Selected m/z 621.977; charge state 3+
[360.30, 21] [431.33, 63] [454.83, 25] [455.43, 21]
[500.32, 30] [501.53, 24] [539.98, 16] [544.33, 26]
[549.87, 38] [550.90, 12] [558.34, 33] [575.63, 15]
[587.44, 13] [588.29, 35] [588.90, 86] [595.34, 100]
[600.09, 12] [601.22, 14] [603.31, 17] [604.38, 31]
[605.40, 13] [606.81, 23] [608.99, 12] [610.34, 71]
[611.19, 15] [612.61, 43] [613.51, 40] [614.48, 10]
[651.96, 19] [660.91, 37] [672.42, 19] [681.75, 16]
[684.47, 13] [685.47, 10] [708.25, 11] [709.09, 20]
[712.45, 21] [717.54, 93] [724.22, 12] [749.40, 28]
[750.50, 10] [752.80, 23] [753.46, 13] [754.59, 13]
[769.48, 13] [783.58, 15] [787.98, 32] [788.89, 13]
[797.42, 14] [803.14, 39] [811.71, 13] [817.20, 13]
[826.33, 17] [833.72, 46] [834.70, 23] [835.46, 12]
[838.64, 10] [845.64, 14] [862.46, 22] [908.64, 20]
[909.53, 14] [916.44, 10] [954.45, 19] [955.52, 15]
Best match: LQDTYQLDTNQLAQGR
How sure: 0.99
Mods: none
Chemical formula: C78H126N24O29
Calculated monoisotopic mass: 1862.9123 Da
Bonds covered: 10 of 15
Neutral mass: 1862.909 Da
Residues the ladder does not order: L1-D3, T4-Q6, D8-T9
Peak assignments: 360.30 y3, 431.33 y4, 544.33 y5, 672.42 y6, 558.34 y10 2+, 754.59 y13 2+, 749.40 b6, 862.46 b7, 539.98 b9 2+, 660.91 b11 2+, 717.54 b12 2+, 817.20 b14 2+, 845.64 b15 2+, 769.48 y7-NH3, 603.31 b5-H2O, 750.50 b6 iso1

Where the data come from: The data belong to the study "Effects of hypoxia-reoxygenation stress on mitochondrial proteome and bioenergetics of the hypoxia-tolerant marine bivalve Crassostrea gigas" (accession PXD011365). Taxon: Magallana gigas. Experimental condition: material: gill mitochondria; extract: phosphoprotein-enriched mitochondrial proteins. The proteins underwent trypsin digestion. Low-resolution MS/MS; allow 0.5 m/z on fragment masses.